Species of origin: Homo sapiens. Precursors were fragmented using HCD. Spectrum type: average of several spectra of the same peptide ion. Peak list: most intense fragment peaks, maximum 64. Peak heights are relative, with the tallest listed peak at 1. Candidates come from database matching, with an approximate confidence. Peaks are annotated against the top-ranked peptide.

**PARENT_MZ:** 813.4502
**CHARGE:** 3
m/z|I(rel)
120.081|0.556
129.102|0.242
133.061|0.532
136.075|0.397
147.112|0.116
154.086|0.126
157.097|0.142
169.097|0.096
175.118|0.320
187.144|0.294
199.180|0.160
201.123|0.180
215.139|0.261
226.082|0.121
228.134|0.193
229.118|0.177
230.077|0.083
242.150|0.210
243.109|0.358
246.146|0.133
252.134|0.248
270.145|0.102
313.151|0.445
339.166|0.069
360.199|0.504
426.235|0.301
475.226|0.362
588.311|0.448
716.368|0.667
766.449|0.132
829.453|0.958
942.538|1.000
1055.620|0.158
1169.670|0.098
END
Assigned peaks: y1 +R = 175.118, y3 +NA = 360.199, y4 +D = 475.226, y5 +I = 588.311, y6 +Q = 716.368, y7 +L = 829.453, y8 +L = 942.538, y9 +I = 1055.620, y10 +N = 1169.670, b2 +QN = 243.109, b2-NH3 = 226.082, internal-LT-CO = 187.144, internal-TV = 201.123, internal-LT = 215.139, internal-NI = 228.134, internal-ID = 229.118, internal-DN = 230.077, internal-LQ = 242.150
Possible peptides:
1) QNKILTATVDNANILLQIDNAR	0.90
Modified residues: none; Chemical formula: C104H180N32O35; From protein: Keratin, type I cytoskeletal 17 (KRT17, Q04695); Position in protein: 142-163; Order taken from the database: Q1-N2, K3-A12, N20-A21